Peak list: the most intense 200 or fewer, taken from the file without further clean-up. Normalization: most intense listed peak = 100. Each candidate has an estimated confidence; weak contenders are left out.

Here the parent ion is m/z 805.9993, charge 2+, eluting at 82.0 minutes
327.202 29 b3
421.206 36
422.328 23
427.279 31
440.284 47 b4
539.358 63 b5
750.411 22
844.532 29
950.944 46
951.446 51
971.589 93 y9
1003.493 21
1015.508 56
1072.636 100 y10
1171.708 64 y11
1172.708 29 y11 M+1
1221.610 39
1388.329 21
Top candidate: NIVIVTPSTLLATLR (confidence 90%)
Calculated mass: 1609.9767 Da | Mass error: +4.6 ppm | Intensity explained: 53% | Backbone bonds with an ion: 4 of 14 | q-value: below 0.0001 | Measured neutral mass: 1609.984 Da

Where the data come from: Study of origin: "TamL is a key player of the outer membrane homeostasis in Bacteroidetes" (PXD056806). The origin of the sample is Flavobacterium johnsoniae. Peptides were generated by digestion with trypsin. Note that the instrument was timsTOF Pro.